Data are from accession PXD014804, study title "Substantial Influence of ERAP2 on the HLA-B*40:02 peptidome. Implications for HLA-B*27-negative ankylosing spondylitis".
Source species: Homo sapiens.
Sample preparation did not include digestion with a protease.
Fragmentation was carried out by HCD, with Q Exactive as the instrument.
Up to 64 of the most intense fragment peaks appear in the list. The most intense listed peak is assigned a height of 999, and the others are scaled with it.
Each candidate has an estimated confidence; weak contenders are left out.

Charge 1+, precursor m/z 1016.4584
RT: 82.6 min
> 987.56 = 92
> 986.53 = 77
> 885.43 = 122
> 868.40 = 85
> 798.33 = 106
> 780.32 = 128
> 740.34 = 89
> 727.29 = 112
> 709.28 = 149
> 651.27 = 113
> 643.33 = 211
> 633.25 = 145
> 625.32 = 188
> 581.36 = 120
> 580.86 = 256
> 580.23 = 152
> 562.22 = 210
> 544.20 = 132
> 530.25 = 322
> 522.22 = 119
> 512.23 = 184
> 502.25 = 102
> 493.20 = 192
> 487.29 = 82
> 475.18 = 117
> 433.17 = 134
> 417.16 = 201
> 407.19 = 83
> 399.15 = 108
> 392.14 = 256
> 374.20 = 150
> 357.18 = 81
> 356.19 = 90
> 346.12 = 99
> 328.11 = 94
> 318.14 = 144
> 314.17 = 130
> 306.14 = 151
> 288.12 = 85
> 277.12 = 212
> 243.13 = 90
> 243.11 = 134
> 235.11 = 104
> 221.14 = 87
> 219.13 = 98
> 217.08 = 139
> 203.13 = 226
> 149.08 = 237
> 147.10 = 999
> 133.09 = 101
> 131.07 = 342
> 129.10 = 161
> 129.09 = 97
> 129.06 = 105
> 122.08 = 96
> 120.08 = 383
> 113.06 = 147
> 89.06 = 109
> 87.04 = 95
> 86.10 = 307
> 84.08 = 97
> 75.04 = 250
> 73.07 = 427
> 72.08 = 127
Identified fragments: [(219.13, "y2"), (625.32, "y6"), (740.34, "y7"), (277.12, "b2"), (392.14, "b3"), (493.20, "b4"), (580.23, "b5"), (727.29, "b6"), (798.33, "b7"), (475.18, "b4-H2O"), (562.22, "b5-H2O"), (709.28, "b6-H2O"), (780.32, "b7-H2O"), (306.14, "internal SFA"), (328.11, "internal EDT-H2O"), (346.12, "internal EDT"), (407.19, "internal TSFA"), (86.10, "imm(L/I)"), (120.08, "imm(F)")]
Peptide call: FEDTSFASL
Confidence: near certain
Competing matches: none found
Calculated monoisotopic mass: 1015.4498 Da; Precursor error: +1.3 ppm; Protein match: ATP-dependent RNA helicase DDX18 (DDX18, Q9NVP1); Protein positions: 174-182; Species: Homo sapiens; Neutral mass: 1015.451 Da; Order not fixed by the main ion series: F1-E2, S8-L9